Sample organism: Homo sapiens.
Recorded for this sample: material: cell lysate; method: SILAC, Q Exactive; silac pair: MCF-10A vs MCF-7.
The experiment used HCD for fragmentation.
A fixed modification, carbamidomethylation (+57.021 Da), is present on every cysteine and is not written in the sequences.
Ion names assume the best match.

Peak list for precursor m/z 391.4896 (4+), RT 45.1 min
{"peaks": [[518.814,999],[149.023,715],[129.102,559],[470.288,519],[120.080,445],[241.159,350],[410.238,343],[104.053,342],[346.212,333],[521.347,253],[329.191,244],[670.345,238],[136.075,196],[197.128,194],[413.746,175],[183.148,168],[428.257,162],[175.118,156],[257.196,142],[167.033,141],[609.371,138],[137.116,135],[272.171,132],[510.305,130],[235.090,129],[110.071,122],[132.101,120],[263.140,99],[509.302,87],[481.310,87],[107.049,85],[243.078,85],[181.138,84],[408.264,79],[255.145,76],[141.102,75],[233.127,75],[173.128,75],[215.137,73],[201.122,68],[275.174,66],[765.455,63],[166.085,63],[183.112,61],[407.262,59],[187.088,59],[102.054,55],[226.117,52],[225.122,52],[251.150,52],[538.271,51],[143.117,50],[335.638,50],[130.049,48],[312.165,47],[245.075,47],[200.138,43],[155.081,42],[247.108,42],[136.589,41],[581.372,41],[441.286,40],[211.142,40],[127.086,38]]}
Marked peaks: 102.054 = a1, 136.589 = y2 2+, 175.118 = y1, 215.137 = a2, 225.122 = b2-H2O, 255.145 = y2-NH3, 272.171 = y2, 312.165 = y3-NH3, 329.191 = y3, 346.212 = y9 3+, 410.238 = b4-H2O, 413.746 = y7 2+, 428.257 = y4, 470.288 = y8 2+, 509.302 = b5-H2O, 510.305 = y9-NH3 2+, 518.814 = y9 2+, 609.371 = internal PIRLE
Ranking:
1. ELKGVPIRLEVGPR	confident
Modifications: none
Precursor mass error: -0.7 ppm
Explained intensity: 38%
Bonds covered: 7 of 13
Neutral mass: 1561.929 Da
Order taken from the database: E1-V5, R8-E10